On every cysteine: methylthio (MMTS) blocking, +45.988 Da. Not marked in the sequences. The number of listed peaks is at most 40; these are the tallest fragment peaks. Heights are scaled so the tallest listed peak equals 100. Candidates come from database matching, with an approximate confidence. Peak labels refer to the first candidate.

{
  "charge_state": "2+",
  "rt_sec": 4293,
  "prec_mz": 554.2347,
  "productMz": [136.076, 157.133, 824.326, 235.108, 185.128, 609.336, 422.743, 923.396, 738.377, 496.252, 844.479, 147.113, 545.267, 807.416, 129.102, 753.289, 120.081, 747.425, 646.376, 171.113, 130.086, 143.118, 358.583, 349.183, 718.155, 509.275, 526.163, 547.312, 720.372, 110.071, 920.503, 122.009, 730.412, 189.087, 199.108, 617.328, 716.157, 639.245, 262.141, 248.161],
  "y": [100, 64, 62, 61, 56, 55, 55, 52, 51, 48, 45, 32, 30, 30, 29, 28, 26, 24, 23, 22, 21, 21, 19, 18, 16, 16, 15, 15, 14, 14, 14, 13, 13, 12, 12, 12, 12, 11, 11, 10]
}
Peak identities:
imm F	120.081
a1	122.009
imm Y	136.076
y3	349.183
y4	496.252
y5	609.336
y6-H2O	720.372
y6	738.377
Sequence: CGYELFSSR [almost certain, 99%]
Elemental formula: C47H70N12O15S2 | Precursor error: +2.1 ppm | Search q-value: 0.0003 | Order not fixed by the main ion series: C1-Y3, S7-R9

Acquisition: Sample origin: Rattus norvegicus. Experimental condition: strain: BXH6 recombinant inbred; material: liver; genotype: wild type. Digestion: trypsin. MS/MS on Orbitrap Exploris 480, fragmentation by HCD.